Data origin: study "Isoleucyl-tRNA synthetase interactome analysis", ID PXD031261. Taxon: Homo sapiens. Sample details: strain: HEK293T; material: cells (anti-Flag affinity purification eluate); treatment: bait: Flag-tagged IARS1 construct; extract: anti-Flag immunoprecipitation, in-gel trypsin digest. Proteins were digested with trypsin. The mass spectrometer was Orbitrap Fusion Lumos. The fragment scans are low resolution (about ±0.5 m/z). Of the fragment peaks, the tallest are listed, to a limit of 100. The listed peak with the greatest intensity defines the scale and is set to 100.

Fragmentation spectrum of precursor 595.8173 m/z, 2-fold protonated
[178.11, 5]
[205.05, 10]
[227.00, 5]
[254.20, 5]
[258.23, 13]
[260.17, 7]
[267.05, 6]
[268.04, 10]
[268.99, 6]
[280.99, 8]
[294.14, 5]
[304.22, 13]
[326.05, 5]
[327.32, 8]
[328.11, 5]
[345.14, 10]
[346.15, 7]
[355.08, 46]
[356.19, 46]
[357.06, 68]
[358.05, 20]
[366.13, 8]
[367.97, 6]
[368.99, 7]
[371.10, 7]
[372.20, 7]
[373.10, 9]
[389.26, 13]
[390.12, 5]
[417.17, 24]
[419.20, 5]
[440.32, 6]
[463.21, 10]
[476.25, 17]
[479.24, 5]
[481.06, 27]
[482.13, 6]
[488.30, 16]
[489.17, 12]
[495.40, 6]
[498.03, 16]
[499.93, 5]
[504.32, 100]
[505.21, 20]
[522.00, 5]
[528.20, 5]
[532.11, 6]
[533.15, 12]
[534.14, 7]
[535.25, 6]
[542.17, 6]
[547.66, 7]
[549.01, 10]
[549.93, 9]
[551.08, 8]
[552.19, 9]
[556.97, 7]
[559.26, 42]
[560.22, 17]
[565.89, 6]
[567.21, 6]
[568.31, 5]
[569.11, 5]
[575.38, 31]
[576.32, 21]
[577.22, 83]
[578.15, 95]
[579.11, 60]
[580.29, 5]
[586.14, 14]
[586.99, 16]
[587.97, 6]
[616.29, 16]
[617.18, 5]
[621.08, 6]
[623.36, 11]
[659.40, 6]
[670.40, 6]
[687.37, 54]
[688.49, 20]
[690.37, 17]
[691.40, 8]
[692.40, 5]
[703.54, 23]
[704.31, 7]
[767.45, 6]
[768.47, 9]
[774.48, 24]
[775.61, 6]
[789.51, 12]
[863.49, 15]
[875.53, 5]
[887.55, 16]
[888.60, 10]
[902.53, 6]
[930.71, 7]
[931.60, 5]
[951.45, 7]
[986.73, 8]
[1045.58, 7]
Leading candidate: GM(ox)VLAQAPIM(ox)K [99%]
Modified residues: oxidation on M2 and oxidation on M10 | Elemental formula: C51H91N13O15S2 | Theoretical neutral mass: 1189.6199 Da | Error: +0.1 ppm | Matched intensity: 30% | Cleavages seen: 7 of 10 | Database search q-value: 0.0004 | Measured neutral mass: 1189.620 Da
Peak labels:
y2: 294.14
y4: 504.32
y5: 575.38
y6: 703.54
y7: 774.48
y8: 887.55
b2: 205.05
b3: 304.22
b4: 417.17
b5: 488.30
b6: 616.29
b7: 687.37
b7-NH3: 670.40
b8-NH3: 767.45
a7: 659.40
a4 or y3-H2O: 389.26
precursor-H2O(2+): 586.99
y4 iso1: 505.21
b6 iso1: 617.18
b7 iso1: 688.49
y7 iso1: 775.61
y8 iso1: 888.60